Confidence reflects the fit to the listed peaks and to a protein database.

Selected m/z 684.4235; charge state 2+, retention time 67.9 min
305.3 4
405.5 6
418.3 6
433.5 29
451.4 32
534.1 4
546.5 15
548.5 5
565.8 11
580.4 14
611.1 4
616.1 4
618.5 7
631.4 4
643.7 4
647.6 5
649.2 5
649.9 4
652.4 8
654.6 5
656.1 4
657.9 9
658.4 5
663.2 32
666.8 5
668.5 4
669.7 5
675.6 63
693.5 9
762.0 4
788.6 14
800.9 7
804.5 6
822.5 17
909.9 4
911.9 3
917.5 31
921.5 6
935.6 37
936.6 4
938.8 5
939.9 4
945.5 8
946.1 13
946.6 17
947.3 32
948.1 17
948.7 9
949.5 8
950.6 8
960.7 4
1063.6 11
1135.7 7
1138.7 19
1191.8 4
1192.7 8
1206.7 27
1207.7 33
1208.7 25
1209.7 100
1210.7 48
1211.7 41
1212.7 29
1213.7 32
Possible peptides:
  (+304.21)-AGLELEK(+304.21) (0.95)
PTMs: a TMTpro tag on the N-terminus and a TMTpro tag on K7; Molecular formula: C49[13C]14H108N10[15N]4O18; Calculated monoisotopic mass: 1366.8317 Da; Mass error: +0.5 ppm; Bonds covered: 5 of 6; Source protein: Anoctamin-2 (Ano2, Q8CFW1); Protein positions: 169-175; Organism: Mus musculus; Neutral mass: 1366.832 Da; Cleavage: one end was not made by the enzyme
Peak assignments: 451.4 -> y1; 580.4 -> y2; 693.5 -> y3; 822.5 -> y4; 935.6 -> y5; 546.5 -> b3; 788.6 -> b5; 917.5 -> b6; 804.5 -> y4-H2O; 405.5 -> a2; 433.5 -> b2 or y1-H2O; 675.6 -> prec-H2O++; 936.6 -> y5 M+1

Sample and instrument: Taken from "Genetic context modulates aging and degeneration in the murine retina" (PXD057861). The sample was sourced from Mus musculus. Sample details: material: retina; mixed conditions: nine mouse strains at 4, 12 and 18 months, both sexes, plus pooled carrier channel. Digestion was done with trypsin. Fragmentation by CID; spectra measured on Orbitrap Eclipse. MS2 resolution: low (0.5 m/z tolerance).